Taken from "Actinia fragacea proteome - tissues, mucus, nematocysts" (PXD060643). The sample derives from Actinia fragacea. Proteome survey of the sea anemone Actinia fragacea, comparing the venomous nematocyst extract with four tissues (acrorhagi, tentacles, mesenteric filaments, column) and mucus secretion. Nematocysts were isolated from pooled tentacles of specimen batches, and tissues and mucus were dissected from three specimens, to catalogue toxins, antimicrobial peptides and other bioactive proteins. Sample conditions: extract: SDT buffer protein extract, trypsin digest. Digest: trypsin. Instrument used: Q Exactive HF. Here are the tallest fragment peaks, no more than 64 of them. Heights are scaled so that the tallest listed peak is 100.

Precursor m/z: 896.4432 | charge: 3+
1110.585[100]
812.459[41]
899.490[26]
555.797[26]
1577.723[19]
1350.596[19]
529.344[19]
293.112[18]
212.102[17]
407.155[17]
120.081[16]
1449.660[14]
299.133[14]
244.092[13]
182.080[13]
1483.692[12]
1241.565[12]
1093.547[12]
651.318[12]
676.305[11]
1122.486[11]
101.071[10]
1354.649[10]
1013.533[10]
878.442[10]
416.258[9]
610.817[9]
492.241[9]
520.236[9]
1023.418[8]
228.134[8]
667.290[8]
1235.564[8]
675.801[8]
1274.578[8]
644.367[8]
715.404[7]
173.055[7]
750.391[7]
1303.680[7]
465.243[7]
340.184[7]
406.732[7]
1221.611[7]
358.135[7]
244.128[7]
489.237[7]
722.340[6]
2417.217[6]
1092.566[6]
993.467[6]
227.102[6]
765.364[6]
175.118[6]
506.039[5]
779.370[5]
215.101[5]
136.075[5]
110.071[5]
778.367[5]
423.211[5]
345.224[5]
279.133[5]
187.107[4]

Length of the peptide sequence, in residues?
Residues: 25.

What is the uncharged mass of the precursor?
2686.308 Da, which is the difference m/z − 1.00728 multiplied by 3.

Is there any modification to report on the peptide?
No reportable modification.

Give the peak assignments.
[(1110.585, "y11"), (812.459, "y8"), (899.490, "y9"), (555.797, "y11++"), (1577.723, "b14"), (1350.596, "b12"), (529.344, "y5"), (212.102, "int. PN"), (1449.660, "b13"), (299.133, "int. PNS"), (244.092, "b3"), (1093.547, "y11-NH3"), (676.305, "b12++ isotope"), (1122.486, "b10"), (101.071, "Q immonium"), (1013.533, "y10"), (416.258, "y4"), (610.817, "y12-H2O++"), (1023.418, "b9"), (228.134, "int. VQ"), (667.290, "b12-NH3++"), (1235.564, "b11"), (675.801, "b12++"), (644.367, "y6"), (715.404, "y7"), (173.055, "b2"), (465.243, "int. HVLD"), (406.732, "y8++"), (1221.611, "y12-NH3"), (358.135, "b4"), (1092.566, "y11-H2O"), (175.118, "y1"), (215.101, "int. DV"), (110.071, "H immonium"), (423.211, "int. VWH"), (345.224, "y3"), (187.107, "int. DV-CO")]

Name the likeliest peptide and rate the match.
1. DGANENVWHVLDVQPNSPADIAGLR - confident, 99%

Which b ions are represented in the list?
b2, b3, b4, b9, b10, b11, b12, b13 and b14.